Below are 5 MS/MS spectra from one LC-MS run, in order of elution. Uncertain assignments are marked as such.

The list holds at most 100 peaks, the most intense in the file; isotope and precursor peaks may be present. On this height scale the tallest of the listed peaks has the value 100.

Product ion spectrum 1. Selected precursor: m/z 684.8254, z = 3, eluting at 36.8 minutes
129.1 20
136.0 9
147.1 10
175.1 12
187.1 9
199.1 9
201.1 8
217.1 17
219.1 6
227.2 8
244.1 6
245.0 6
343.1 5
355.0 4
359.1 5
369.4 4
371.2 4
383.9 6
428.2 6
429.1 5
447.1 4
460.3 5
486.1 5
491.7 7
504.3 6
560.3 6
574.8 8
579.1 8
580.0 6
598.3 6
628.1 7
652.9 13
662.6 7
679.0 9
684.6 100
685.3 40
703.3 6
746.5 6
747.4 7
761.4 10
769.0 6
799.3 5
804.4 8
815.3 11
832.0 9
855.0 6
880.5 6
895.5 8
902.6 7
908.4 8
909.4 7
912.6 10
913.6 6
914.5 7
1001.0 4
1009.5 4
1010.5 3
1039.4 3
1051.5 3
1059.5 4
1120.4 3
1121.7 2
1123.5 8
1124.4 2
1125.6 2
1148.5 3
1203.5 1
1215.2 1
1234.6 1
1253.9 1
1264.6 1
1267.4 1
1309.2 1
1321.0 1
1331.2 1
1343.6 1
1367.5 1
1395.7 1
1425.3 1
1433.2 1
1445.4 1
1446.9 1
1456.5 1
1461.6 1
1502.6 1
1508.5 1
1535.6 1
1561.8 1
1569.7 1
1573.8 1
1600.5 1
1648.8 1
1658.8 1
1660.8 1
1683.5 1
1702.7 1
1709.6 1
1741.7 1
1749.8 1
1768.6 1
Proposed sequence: unassigned
Measured neutral mass: 2051.454 Da

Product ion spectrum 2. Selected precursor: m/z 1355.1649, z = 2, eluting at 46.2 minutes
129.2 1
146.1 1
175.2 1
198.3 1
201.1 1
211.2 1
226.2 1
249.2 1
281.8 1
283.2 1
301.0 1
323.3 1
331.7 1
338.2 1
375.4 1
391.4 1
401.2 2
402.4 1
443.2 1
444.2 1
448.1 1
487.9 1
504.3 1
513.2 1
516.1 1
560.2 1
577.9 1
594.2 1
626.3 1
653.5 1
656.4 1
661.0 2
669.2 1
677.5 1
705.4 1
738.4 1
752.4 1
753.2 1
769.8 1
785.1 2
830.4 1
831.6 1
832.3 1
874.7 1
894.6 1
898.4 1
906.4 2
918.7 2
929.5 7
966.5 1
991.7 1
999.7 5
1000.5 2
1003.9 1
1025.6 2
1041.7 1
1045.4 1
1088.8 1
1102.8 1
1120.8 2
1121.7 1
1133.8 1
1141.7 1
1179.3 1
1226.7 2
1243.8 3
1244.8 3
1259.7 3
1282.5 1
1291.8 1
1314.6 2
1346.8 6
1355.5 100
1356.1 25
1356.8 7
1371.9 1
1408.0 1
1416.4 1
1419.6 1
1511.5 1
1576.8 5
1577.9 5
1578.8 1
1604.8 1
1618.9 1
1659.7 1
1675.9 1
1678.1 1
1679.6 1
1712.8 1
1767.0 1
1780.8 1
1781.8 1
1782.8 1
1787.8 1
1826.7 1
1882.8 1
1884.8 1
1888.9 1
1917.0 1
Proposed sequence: no peptide assigned
Measured neutral mass: 2708.315 Da

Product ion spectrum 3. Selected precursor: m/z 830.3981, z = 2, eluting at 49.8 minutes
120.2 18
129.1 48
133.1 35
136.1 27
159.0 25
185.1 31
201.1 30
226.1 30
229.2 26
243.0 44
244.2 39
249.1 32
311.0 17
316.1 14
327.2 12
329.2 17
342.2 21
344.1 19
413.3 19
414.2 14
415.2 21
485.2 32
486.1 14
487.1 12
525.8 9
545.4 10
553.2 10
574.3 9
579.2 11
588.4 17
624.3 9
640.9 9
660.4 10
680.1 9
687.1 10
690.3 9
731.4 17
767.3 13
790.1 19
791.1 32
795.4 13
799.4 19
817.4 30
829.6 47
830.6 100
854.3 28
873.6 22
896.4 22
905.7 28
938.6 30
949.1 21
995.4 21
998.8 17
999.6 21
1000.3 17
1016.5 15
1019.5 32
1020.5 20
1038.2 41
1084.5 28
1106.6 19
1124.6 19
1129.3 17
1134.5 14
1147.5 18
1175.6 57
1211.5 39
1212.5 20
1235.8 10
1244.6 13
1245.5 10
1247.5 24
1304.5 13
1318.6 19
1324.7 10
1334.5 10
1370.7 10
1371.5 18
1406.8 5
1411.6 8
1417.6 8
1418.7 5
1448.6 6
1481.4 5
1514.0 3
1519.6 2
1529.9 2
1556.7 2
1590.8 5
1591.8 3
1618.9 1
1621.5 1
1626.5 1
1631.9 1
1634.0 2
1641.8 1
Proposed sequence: M(+15.99)TSISEVTDVYGVSR, fairly confident, 85%; another sequence or form, doubtful, 15%
Bonds covered: 7 of 14
Measured neutral mass: 1658.782 Da
Fragment annotation:
m/z 120.2: a1
m/z 136.1: Imm-Y
m/z 249.1: b2
m/z 795.4: y7
m/z 896.4: y8
m/z 995.4: y9
m/z 1124.6: y10
m/z 1211.5: y11
m/z 1212.5: y11 13C
m/z 1324.7: y12
m/z 1370.7: a13
m/z 1411.6: y13

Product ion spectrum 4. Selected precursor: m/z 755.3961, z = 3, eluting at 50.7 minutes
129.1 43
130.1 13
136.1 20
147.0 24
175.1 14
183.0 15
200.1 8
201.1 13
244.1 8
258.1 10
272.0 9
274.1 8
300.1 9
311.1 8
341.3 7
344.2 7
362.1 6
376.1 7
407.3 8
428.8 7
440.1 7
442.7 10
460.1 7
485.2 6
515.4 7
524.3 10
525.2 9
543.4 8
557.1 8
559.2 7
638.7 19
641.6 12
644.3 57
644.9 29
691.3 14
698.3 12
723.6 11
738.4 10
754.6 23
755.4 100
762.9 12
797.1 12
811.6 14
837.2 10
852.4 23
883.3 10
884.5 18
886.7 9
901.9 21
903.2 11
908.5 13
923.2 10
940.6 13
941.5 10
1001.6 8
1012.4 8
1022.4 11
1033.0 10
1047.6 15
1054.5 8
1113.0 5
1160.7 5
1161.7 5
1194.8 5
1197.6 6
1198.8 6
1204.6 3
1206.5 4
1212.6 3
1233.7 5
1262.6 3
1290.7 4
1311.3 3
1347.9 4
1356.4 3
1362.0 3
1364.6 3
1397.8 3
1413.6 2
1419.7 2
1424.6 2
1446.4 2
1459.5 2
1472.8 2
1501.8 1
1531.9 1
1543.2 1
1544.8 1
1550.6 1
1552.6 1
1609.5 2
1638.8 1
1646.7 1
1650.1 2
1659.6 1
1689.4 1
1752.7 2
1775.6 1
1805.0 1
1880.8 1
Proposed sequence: no confident match
Measured neutral mass: 2263.166 Da

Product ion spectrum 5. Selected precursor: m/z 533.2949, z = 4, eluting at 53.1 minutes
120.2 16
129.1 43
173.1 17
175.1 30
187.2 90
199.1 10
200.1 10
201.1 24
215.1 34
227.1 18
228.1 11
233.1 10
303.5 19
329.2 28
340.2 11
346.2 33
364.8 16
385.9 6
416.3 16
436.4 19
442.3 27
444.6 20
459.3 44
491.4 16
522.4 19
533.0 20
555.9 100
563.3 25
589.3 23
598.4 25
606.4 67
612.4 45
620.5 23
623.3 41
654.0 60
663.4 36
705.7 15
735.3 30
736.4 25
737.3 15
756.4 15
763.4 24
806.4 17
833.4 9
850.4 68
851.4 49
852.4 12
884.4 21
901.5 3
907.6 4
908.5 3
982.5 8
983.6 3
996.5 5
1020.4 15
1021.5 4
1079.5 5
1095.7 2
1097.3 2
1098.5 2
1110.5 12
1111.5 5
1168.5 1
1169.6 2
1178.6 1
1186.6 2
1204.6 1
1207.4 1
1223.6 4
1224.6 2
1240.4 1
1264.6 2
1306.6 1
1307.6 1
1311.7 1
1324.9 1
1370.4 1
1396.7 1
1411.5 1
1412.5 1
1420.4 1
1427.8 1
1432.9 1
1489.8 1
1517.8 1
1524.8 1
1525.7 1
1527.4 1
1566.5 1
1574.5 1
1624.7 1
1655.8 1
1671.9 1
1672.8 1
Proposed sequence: not identified
Measured neutral mass: 2129.150 Da

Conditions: Peptides were produced with trypsin as the protease. Note that the data were acquired on Orbitrap Fusion with HCD fragmentation. The fragment scans are low resolution (about ±0.5 m/z).